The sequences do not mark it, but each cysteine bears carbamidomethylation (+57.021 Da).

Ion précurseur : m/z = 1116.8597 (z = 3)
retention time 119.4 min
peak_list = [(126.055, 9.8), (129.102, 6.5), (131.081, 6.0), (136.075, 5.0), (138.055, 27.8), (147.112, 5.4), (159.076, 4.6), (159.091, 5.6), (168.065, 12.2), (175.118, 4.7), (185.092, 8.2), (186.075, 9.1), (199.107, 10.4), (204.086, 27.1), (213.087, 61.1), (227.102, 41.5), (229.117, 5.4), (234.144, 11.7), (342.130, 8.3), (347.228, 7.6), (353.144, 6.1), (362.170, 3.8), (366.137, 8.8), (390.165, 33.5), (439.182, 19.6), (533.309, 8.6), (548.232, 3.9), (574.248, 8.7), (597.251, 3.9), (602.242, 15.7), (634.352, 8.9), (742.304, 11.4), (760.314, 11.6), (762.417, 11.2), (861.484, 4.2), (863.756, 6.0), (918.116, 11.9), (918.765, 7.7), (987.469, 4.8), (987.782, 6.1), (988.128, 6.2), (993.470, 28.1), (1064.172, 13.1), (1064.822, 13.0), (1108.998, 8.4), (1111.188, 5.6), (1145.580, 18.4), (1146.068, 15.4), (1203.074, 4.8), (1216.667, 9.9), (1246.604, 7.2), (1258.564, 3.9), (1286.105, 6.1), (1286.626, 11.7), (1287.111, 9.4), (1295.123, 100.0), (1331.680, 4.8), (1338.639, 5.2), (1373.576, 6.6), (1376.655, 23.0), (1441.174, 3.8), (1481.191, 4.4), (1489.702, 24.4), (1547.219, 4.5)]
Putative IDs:
1. GTPDPEYPSDSNQSGTRLDDQNLVQTWLSK (99%)
Modifications: none; Elemental formula: C142H218N40O54; Cleavages seen: 18 of 29; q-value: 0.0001; Taxon: Mus musculus; Order taken from the database: G1-T2, S11-D19, Q21-L23
Matched peaks: 129.102: y1-H2O, 131.081: a2, 136.075: immonium Y, 147.112: y1, 159.076: b2, 159.091: immonium W, 185.092: internal-PS, 199.107: internal-TP, 213.087: internal-PD, 227.102: internal-PE, 229.117: internal-LD, 234.144: y2, 342.130: internal-DPE, 347.228: y3, 353.144: b4-H2O, 390.165: internal-PEY, 439.182: internal-PDPE, 533.309: y4, 574.248: internal-PEYPS, 597.251: b6, 602.242: internal-PDPEY, 634.352: y5, 742.304: b7-H2O, 760.314: b7, 762.417: y6, 861.484: y7, 1064.172: y28(3+), 1111.188: precursor-NH3(3+), 1145.580: y20(2+), 1203.074: y21(2+), 1216.667: y10, 1246.604: y22(2+), 1286.105: y23-H2O(2+), 1286.626: y23-NH3(2+), 1295.123: y23(2+), 1331.680: y11, 1376.655: y24(2+), 1441.174: y25(2+), 1481.191: y26-NH3(2+), 1489.702: y26(2+), 1547.219: y27(2+)

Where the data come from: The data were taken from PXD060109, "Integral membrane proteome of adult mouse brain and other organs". Sampled organism(s): Mus musculus. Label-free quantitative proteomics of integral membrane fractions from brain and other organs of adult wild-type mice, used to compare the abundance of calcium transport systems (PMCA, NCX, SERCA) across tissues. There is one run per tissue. Experimental condition: genotype: wild type; material: intestine; extract: integral membrane fraction (carbonate-extracted); time: adult. The proteins had been digested by trypsin.